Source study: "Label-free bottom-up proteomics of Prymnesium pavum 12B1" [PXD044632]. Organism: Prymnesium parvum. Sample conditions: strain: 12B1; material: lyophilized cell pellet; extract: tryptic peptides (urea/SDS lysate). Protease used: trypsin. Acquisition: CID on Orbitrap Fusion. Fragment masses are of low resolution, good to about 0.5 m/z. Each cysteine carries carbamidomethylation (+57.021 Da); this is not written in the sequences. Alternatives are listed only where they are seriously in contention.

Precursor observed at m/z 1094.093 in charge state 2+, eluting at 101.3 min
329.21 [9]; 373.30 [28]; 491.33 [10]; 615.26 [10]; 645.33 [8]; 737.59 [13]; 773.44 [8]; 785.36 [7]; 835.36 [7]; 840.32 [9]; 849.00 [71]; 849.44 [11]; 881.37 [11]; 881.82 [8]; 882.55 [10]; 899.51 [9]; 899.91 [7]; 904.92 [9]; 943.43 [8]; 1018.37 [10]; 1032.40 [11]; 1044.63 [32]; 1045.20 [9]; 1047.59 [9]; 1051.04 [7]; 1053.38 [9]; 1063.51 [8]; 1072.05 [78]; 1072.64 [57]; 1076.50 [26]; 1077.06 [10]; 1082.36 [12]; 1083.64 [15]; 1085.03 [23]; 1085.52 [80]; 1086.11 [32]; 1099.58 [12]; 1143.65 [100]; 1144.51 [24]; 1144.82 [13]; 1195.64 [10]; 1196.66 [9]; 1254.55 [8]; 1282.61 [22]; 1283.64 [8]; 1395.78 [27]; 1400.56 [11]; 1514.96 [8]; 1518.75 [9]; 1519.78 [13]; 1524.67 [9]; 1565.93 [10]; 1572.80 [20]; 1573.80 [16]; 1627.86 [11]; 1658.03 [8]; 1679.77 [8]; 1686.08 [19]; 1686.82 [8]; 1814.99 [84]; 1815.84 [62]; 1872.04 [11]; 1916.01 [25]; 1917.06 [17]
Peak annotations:
  373.30 y3 +TPR
  615.26 y5 +IE
  785.36 y7 +AV
  899.51 y8 +N
  1143.65 y10 +PF
  849.00 y15²⁺
  491.33 b4
  1044.63 b9
  737.59 b13²⁺
  1572.80 b14 +V
  1686.08 b15 +I
  1814.99 b16 +E
  1916.01 b17 +T
  1395.78 y12-NH3
  1565.93 y14-NH3
  645.33 b6-NH3
  1658.03 a15
  1085.52 p-H2O²⁺
  1144.51 y10 isotope
  1573.80 b14 isotope
  1815.84 b16 isotope
  1917.06 b17 isotope
Best hit: VYVENGLLRPFNAVIETPR, probability 99%
Modified residues: none
Theoretical neutral mass: 2186.1848 Da
Share of listed intensity explained: 54%
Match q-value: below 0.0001
Neutral mass: 2186.171 Da
Order not fixed by the main ion series: V1-E4, N5-R9, P10-F11, P18-R19